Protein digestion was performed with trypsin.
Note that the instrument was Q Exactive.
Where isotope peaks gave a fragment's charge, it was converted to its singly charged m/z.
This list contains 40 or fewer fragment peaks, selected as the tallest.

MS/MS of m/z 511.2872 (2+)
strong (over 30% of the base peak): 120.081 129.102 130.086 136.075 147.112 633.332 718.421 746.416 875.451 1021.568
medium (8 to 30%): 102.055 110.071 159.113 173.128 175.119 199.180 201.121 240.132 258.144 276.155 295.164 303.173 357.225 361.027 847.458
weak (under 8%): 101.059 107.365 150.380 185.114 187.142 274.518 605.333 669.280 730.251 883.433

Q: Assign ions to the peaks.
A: 147.112 [y1+], 276.155 [y2+], 201.121 [b2+], 357.225 [b3+], 633.332 [b5+], 746.416 [b6+], 875.451 [b7+], 129.102 [y1-H2O+], 130.086 [y1-NH3+], 258.144 [y2-H2O+], 173.128 [a2+], 605.333 [a5+], 718.421 [a6+], 847.458 [a7+], 1021.568 [p+], 102.055 [E immonium], 120.081 [F immonium]

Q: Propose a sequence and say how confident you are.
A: TVREFLEK - firm, 98%